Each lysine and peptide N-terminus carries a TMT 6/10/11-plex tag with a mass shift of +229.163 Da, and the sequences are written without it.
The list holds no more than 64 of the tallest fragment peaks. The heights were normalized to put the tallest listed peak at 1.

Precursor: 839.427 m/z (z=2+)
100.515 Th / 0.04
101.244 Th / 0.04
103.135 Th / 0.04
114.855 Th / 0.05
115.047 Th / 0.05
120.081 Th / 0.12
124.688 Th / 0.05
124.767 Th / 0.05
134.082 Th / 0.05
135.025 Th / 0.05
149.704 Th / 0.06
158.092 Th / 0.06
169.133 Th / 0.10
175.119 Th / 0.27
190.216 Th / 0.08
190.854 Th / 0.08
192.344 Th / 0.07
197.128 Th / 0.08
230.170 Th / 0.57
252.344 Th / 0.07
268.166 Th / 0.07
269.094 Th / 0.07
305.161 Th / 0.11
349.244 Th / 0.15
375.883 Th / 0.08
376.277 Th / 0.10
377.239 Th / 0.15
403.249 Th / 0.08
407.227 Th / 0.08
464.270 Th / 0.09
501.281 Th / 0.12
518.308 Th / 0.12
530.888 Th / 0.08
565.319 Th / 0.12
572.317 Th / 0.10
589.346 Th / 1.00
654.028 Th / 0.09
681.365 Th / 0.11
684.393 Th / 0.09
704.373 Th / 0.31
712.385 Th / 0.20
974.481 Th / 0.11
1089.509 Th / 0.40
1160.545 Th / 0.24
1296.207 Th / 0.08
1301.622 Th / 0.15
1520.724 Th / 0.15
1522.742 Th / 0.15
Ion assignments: {"120.081": "immonium F", "158.092": "y1-17", "169.133": "int(PV-28)", "175.119": "y1", "197.128": "int(PV)", "230.170": "tag ion", "268.166": "int(APV)", "305.161": "y2-17", "349.244": "a1", "377.239": "b1", "464.270": "b2", "501.281": "y4-17", "518.308": "y4", "565.319": "b3", "572.317": "y5-17", "589.346": "y5", "684.393": "a4", "704.373": "y6", "712.385": "b4", "974.481": "b6", "1089.509": "b7", "1160.545": "b8", "1301.622": "y11"}
Call: FSTFFDDAPVFR, almost certain, 99%
Modified residues: only the fixed ones; Molecular formula: C78[13C]4H113N16[15N]O21; Share of listed intensity explained: 72%; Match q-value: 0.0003; Observed mass: 1676.839 Da; Residues the ladder does not order: F5-D6, P9-F11

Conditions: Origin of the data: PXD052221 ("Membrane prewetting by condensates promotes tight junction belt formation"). The material is from Canis lupus familiaris. Sample details: strain: MDCK-II. Digestion of the proteins employed trypsin. Measurements were performed with Orbitrap Fusion Lumos as the instrument.